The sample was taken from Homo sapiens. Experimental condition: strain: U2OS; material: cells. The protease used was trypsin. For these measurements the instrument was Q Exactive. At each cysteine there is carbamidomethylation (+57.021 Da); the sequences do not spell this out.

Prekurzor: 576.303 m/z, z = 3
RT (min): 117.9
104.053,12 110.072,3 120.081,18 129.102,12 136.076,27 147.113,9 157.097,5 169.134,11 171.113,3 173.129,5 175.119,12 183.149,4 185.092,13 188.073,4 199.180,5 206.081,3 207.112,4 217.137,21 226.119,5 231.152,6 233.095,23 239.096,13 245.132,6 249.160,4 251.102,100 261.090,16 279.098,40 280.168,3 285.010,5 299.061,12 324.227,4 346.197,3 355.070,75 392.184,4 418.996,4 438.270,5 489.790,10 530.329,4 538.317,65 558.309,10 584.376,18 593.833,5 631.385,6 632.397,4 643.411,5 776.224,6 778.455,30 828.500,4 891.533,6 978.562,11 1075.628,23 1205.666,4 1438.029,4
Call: DYIMEPSIFNTLKR, probability 90%
Calculated mass: 1725.8760 Da
Matched intensity: 60%
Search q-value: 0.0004
Protein match: Negative elongation factor C/D (NELFCD, Q8IXH7)
Species: Homo sapiens
Observed mass: 1725.887 Da
Order taken from the database: D1-Y2, M4-E5, N10-K13
Annotation: 175.119 [y1]; 631.385 [y5]; 778.455 [y6]; 891.533 [y7]; 978.562 [y8]; 489.790 [y8++]; 1075.628 [y9]; 538.317 [y9++]; 279.098 [b2]; 392.184 [b3]; 593.833 [y10-H2O++]; 261.090 [b2-H2O]; 251.102 [a2]; 157.097 [PS-CO internal]; 185.092 [PS internal]; 217.137 [IM-CO internal]; 245.132 [IM internal]; 104.053 [immonium M]; 120.081 [immonium F]; 136.076 [immonium Y]